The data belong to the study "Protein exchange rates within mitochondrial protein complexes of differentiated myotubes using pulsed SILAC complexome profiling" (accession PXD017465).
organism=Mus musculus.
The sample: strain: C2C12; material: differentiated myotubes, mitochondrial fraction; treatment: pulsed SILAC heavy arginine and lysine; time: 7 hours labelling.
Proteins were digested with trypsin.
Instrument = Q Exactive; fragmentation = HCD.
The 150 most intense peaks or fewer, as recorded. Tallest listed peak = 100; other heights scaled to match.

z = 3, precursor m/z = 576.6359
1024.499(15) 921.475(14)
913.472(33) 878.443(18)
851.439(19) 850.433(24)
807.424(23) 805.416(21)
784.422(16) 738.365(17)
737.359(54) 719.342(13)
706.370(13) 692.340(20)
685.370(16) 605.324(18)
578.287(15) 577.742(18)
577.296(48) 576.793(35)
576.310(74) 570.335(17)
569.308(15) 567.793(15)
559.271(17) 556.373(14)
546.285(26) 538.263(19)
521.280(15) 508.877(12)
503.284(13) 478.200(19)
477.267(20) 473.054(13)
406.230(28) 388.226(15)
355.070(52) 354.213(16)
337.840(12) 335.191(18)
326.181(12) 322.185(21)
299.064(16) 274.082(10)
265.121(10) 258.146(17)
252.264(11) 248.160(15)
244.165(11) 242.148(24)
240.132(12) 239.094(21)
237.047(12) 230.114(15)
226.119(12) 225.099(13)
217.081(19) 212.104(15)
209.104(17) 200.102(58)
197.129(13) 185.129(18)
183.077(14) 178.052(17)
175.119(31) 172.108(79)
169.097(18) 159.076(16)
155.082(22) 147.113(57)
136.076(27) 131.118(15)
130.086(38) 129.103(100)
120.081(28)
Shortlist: {"[Carbamidomethyl]-AALAHSEIATTQAASTK": "75%"}
Precursor neutral mass: 1726.886 Da
Fragment assignments:
ion	m/z
y1	147.113
y2	248.160
y3	335.191
y4	406.230
y5	477.267
y6	605.324
y7	706.370
y8	807.424
y9	878.443
b2	200.102
b5	521.280
b7	737.359
b8	850.433
b9	921.475
y1-H2O	129.103
y1-NH3	130.086
b7-H2O	719.342
a2	172.108
internal-AAS-H2O	212.104
internal-AAS	230.114
internal-LAH	322.185
b7 iso1	738.365
b8 iso1	851.439